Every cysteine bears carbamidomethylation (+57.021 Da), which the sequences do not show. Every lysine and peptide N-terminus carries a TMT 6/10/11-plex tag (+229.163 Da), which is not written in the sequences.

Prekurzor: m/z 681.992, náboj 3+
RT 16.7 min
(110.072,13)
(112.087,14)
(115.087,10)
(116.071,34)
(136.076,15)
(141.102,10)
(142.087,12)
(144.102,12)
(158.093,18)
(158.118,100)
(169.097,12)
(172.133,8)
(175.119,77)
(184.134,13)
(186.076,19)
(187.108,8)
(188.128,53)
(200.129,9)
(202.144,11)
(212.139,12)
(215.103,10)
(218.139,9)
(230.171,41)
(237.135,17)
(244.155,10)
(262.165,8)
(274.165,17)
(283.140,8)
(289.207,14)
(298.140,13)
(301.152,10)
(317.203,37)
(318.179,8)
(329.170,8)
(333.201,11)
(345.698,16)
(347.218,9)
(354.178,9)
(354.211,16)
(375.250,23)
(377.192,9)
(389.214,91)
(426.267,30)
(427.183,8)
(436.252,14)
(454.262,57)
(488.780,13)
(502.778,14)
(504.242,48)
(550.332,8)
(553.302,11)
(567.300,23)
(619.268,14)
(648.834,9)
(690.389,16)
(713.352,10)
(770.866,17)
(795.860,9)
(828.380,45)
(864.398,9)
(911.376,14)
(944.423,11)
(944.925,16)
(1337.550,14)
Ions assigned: y1 +R = 175.119, y2 +E(me) = 318.179, y3 +A = 389.214, y4 +D = 504.242, y5 +D = 619.268, y7 +YE = 911.376, y11 = 1337.550, y13²⁺ +PR = 795.860, b1 +S = 317.203, b2 +H = 454.262, b4²⁺ +PR = 354.211, b7²⁺ +PAE = 502.778, b8²⁺ +E = 567.300, b9²⁺ +Y = 648.834, b10²⁺ +E = 713.352, b11²⁺ +D = 770.866, b12²⁺ +D = 828.380, y1-NH3 = 158.093, y2-NH3 = 301.152, b2-H2O = 436.252, b4-NH3 = 690.389, b4-NH3²⁺ = 345.698, a1 = 289.207, a2 = 426.267, int PA-CO = 141.102, int PA = 169.097, int AE(me)-CO = 187.108, int AE(me) = 215.103, int PAE = 298.140, int PAEE = 427.183, imm. H = 110.072, imm. R-NH3 = 112.087, imm. Y = 136.076, whole tag = 230.171
Best candidate: SHPRPAEEYEDDAE(me)R [fairly confident]
Modified residues: methylation on E14
Calculated monoisotopic mass: 2042.9497 Da
Cleavages seen: 11 of 14
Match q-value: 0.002
From protein: Titin (Ttn, A2ASS6)
Residues: 34081-34095
Protein's organism: Mus musculus
Measured neutral mass: 2042.954 Da
Order not fixed by the main ion series: P3-R4, P5-E7

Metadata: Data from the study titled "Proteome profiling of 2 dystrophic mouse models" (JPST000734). Species of origin: Mus musculus. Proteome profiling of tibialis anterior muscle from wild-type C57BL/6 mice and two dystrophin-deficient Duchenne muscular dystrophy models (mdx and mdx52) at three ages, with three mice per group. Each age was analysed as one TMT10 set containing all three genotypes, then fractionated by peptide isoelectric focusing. Proteins were cut into peptides with trypsin. Note that the data were acquired on Q Exactive with HCD fragmentation.